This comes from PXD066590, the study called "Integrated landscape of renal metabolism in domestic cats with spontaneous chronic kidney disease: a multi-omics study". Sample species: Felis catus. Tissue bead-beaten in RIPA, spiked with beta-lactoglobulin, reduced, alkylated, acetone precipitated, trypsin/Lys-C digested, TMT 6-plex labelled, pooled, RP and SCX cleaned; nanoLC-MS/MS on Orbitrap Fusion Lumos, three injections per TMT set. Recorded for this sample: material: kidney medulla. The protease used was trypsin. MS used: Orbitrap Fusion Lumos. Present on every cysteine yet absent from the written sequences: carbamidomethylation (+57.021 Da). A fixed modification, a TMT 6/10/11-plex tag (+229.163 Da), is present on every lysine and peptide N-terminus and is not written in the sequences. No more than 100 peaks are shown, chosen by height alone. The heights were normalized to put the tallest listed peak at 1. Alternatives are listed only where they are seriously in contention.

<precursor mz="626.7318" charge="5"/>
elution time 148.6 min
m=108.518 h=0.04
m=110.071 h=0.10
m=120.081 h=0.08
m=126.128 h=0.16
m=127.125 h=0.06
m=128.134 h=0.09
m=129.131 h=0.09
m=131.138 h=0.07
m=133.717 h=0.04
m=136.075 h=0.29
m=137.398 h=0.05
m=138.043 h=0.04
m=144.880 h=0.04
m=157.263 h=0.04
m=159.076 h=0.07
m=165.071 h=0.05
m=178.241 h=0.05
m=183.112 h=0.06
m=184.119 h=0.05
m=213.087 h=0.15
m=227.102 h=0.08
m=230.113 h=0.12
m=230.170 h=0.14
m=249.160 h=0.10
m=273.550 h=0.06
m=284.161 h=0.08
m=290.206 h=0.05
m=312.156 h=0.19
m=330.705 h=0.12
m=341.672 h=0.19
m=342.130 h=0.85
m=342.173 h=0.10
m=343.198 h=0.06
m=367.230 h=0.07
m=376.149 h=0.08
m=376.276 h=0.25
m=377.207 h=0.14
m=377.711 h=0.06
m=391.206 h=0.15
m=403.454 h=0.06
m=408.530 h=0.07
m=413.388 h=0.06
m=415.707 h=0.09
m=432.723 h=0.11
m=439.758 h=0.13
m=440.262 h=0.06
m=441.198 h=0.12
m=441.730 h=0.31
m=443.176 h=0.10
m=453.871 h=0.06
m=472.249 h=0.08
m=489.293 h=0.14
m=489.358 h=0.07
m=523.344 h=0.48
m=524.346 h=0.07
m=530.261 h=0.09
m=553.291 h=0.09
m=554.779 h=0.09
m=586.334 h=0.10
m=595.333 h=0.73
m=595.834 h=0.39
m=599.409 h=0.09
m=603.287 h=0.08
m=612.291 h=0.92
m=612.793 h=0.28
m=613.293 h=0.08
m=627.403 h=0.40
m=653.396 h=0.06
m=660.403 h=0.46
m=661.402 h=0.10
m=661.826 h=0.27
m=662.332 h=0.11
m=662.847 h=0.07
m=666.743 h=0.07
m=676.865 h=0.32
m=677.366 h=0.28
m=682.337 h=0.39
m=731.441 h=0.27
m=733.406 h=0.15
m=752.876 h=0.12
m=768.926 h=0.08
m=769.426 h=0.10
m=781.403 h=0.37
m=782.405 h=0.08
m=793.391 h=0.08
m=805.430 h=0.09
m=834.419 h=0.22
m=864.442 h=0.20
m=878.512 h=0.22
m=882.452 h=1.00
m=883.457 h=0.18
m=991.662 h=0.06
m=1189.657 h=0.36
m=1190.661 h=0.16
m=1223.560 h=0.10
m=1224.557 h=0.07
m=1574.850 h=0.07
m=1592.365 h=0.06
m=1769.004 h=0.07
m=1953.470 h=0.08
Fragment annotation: y1 +K at 376.276; y2 +F at 523.344; y3 +H at 660.403; y3^2+ at 330.705; y4 +A at 731.441; y5 +F at 878.512; y5^2+ at 439.758; y6^2+ +V at 489.293; y8 +PD at 1189.657; y8^2+ at 595.333; y9^2+ +Y at 676.865; y10^2+ +I at 733.406; y11^2+ +A at 768.926; b1 +H at 367.230; b1^2+ at 184.119; b3 +GE at 553.291; b4 +E at 682.337; b4^2+ at 341.672; b5 +V at 781.403; b5^2+ at 391.206; b6 +T at 882.452; b6^2+ at 441.730; b8^2+ +PE at 554.779; b9^2+ +D at 612.291; b10^2+ +V at 661.826; b6-H2O at 864.442; b6-H2O^2+ at 432.723; b9-H2O^2+ at 603.287; b12-H2O^2+ at 752.876; SA internal at 159.076; PD internal at 213.087; PE internal at 227.102; SAA internal at 230.113; PDV internal at 312.156; PED internal at 342.130; LSAA internal at 343.198; YPD internal at 376.149; PEDV internal at 441.198; TPED internal at 443.176; PDVFA internal at 530.261; immonium H at 110.071; immonium F at 120.081; immonium Y at 136.075; whole tag at 230.170; reporter ion at 126.128; reporter ion at 127.125; reporter ion at 128.134; reporter ion at 129.131; reporter ion at 131.138; b4^2+ M+1 at 342.173; y5^2+ M+1 at 440.262; y2 M+1 at 524.346; y8^2+ M+1 at 595.834; b9^2+ M+1 at 612.793; b9^2+ M+2 at 613.293; y3 M+1 at 661.402; b10^2+ M+1 at 662.332; y9^2+ M+1 at 677.366; y11^2+ M+1 at 769.426; b5 M+1 at 782.405; b6 M+1 at 883.457; y8 M+1 at 1190.661
Possible peptides:
- HGEEVTPEDVLSAAIYPDVFAHFK (99%)
Modifications: only the fixed ones | Calculated mass: 3128.6224 Da | Mass error: +0.1 ppm | Intensity explained: 81% | Cleavages seen: 18 of 23 | Order not fixed by the main ion series: G2-E3, P7-E8, L11-A13, P17-D18